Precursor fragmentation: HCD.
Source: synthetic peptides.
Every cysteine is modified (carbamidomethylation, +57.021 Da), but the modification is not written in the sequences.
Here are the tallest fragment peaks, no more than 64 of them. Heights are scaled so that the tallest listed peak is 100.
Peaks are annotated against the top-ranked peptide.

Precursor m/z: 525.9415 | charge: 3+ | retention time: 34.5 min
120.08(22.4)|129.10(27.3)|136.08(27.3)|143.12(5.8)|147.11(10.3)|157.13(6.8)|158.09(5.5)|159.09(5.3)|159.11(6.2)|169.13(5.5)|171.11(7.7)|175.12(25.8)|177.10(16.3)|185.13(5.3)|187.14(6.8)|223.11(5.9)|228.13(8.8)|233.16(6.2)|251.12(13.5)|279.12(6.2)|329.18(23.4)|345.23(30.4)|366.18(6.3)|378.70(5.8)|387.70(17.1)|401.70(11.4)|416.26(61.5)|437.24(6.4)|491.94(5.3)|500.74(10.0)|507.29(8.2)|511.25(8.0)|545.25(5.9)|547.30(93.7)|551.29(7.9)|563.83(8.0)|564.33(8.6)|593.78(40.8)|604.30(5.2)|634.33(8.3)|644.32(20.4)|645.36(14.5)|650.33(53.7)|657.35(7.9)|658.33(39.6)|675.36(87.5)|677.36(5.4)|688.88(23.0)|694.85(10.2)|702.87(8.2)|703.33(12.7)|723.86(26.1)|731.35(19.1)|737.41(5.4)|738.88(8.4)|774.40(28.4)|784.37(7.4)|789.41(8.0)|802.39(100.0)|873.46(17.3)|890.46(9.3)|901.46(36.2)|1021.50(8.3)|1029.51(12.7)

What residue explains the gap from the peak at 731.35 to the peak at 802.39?
Observed difference: 71.04. Matching residue: alanine (A). Residue mass: 71.04.

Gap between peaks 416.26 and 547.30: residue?
Gap 131.04: methionine (M), residue mass 131.04.

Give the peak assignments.
802.39 is b7; 547.30 is y5; 675.36 is y6; 416.26 is y4; 658.33 is y6-17; 901.46 is b8; 345.23 is y3; 175.12 is y1; 644.32 is b5; 731.35 is b6; 873.46 is a8; 1029.51 is b9; 401.70 is b7^2+; 228.13 is int VQ; 738.88 is y13^2+; 171.11 is int AV; 784.37 is b7-18; 366.18 is b6^2+; 545.25 is int CRLD; 143.12 is int AV-28; 158.09 is y1-17

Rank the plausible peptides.
VCRLDSAVQMAGLR - 99%

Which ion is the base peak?
The ion b7 gives the peak at m/z 802.39; it corresponds to the first 7 residues (VCRLDSA), charge 1+.